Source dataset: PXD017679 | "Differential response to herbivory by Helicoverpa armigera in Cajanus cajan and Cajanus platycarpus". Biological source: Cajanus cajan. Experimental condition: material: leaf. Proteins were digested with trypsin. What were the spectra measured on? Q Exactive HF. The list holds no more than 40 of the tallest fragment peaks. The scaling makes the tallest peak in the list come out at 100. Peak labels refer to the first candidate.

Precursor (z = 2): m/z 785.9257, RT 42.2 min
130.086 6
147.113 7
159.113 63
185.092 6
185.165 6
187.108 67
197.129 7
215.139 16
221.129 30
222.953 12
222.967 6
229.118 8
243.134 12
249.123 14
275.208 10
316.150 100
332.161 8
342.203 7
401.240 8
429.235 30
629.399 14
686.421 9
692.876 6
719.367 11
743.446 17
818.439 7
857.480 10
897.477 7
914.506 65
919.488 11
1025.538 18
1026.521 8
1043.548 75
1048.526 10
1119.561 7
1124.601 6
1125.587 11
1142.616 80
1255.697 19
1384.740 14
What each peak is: y1 +K (147.113), y2 +K (275.208), y6 (629.399), y7 +G (686.421), y8 +G (743.446), y9 +N (857.480), y10 +G (914.506), y11 +E (1043.548), y12 +V (1142.616), y13 +I (1255.697), y14 +E (1384.740), y14^2 (692.876), b2 +SV (187.108), b3 +E (316.150), b4 +I (429.235), y1-17 (130.086), y10-17 (897.477), y11-18 (1025.538), y11-17 (1026.521), y12-18 (1124.601), y12-17 (1125.587), a2 (159.113), a4 (401.240), int EI-28 (215.139), int VE (229.118), int EI (243.134), int VEI (342.203)
Possible identities:
- SVEIVEGNGGPGSIKK - confident
Precursor error: +0.4 ppm; Observed mass: 1569.837 Da